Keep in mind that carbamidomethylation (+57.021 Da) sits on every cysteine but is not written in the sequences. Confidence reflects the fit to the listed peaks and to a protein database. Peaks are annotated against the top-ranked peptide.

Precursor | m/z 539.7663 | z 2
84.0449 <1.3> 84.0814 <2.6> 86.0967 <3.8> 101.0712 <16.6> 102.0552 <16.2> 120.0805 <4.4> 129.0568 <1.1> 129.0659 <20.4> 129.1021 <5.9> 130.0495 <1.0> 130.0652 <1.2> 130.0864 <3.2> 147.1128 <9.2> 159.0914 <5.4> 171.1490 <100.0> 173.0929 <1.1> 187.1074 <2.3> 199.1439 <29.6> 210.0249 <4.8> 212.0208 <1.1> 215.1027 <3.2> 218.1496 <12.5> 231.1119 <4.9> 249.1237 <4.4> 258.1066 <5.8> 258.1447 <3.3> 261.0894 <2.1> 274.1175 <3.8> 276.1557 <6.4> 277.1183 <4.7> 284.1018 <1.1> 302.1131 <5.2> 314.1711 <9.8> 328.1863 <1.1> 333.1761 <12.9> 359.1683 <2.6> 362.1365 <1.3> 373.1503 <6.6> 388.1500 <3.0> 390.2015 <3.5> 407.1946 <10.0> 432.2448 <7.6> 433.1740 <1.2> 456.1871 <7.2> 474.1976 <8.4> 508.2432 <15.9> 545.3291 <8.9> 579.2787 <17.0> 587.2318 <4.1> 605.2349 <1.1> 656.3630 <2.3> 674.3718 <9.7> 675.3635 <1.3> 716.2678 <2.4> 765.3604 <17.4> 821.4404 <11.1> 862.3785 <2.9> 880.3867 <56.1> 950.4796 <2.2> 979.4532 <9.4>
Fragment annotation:
- y1, 147.1128
- y2, 276.1557
- y3, 407.1946
- y4, 508.2432
- y5, 579.2787
- y6, 765.3604
- y7, 880.3867
- y8, 979.4532
- b2, 199.1439
- b3, 314.1711
- y1-H2O, 129.1021
- y1-NH3, 130.0864
- y2-H2O, 258.1447
- y7-H2O, 862.3785
- a2, 171.1490
- int. AT, 173.0929
- int. VD-CO, 187.1074
- int. VD, 215.1027
- int. ME, 261.0894
- int. DW-CO, 274.1175
- int. DW, 302.1131
- int. WAT, 359.1683
- int. TME, 362.1365
- int. DWA, 373.1503
- int. ATME, 433.1740
- int. DWAT, 474.1976
- Imm-E-H2O, 84.0449
- Imm-K-NH3, 84.0814
- Imm-E, 102.0552
- Imm-W, 159.0914
Proposed peptide: VVDWATMEK
ID confidence: secure
Alternative assignments: none
Elemental formula: C48H75N11O15S | Calculated mass: 1077.5165 Da | Backbone bonds with an ion: 8 of 8 | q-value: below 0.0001 | Protein: phosphoribosylglycinamide formyltransferase 1 (pvdF, Q9I184) | Protein positions: 200-208
Another precursor seems to contribute: GAEFELVDAK (2+, m/z 539.77): b2 129.0659, y2 218.1496, b3 258.1066, y3 333.1761, y4 432.2448, y5 545.3291, y6 674.3718, y7 821.4404, y8 950.4796

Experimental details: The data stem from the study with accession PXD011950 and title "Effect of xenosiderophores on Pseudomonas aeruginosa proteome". The biological material was derived from Pseudomonas aeruginosa PAO1. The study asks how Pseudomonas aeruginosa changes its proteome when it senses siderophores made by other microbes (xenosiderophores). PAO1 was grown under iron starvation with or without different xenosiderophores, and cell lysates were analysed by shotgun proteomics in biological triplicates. Sample details: strain: PAO1; material: cell lysate; medium: iron-starvation medium. Protein digestion was performed with trypsin. The instrument used was Q Exactive.